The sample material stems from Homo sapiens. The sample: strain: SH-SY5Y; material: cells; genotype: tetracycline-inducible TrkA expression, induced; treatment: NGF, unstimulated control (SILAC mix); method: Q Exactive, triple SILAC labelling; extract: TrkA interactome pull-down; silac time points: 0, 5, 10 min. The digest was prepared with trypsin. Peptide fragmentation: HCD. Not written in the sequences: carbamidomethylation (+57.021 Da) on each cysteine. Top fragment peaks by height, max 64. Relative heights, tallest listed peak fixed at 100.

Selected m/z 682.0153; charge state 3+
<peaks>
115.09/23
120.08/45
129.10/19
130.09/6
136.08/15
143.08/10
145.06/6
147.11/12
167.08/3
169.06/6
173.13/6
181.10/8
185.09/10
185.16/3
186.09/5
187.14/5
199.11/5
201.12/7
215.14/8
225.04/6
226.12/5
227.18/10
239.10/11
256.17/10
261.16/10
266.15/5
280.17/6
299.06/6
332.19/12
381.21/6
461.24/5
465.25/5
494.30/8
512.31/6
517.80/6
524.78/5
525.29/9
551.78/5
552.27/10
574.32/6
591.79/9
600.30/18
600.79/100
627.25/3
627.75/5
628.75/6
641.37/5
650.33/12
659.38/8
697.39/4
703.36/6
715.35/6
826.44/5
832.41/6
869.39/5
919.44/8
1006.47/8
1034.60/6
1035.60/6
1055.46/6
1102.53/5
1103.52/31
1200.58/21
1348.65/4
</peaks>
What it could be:
* ANPTVTLFPPSSEELQ[Deamidated]ANK - 0.99
PTMs: deamidation on Q16
Chemical formula: C90H142N22O32
Matched intensity: 63%
Bond coverage: 13 of 18
Matched peaks: 600.79 (y(11)++) | 120.08 (immonium F) | 1103.52 (y(10)) | 1200.58 (y(11)) | 129.10 (y(1)-H2O) | 332.19 (y(3)) | 147.11 (y(1)) | 185.09 (PS internal) | 261.16 (y(2)) | 552.27 (y(10)++) | 591.79 (y(11)-H2O++) | 1006.47 (y(9)) | 919.44 (y(8)) | 659.38 (PTVTLF internal) | 181.10 (PT-H2O internal) | 215.14 (TL internal) | 201.12 (TV internal) | 703.36 (y(6)) | 130.09 (y(1)-NH3) | 832.41 (y(7)) | 574.32 (y(5)) | 169.06 (b(2)-NH3) | 173.13 (TV-CO internal) | 512.31 (PTVTL internal) | 199.11 (PT internal) | 186.09 (b(2)) | 461.24 (y(4)) | 465.25 (b(5)-H2O) | 826.44 (b(8)-H2O) | 187.14 (TL-CO internal) | 697.39 (b(7)) | 167.08 (PS-H2O internal)